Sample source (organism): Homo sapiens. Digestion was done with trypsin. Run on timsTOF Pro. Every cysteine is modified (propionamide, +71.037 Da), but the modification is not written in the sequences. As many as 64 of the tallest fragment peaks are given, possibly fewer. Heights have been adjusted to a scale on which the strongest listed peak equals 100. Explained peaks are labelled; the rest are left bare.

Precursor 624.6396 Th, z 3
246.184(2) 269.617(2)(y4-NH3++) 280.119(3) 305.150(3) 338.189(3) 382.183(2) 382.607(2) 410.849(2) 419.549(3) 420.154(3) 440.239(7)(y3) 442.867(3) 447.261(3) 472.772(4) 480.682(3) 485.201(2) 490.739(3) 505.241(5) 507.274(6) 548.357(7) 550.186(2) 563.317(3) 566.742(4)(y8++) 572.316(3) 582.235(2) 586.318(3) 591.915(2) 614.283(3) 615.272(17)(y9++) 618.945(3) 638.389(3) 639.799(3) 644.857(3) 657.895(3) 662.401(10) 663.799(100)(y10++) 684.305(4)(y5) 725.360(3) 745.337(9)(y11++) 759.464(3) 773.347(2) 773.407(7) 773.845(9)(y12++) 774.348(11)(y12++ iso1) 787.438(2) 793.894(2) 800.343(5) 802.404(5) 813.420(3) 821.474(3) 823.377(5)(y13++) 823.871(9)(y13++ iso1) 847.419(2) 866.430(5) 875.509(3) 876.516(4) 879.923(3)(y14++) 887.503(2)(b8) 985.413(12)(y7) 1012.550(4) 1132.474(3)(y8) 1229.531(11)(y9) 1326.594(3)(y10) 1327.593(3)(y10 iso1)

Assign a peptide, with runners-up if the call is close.
LLVGYPPFWDEDQHR, near certain

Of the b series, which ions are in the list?
b8.

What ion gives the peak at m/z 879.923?
The identity of the m/z 879.923 peak is y14++: the last 14 residues (LVGYPPFWDEDQHR), charge 2+.

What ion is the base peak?
It is y10++ at m/z 663.799: the last 10 residues (PPFWDEDQHR), charge 2+.

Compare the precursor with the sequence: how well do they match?
From the calculated m/z, 624.6407, an error of -1.7 ppm follows.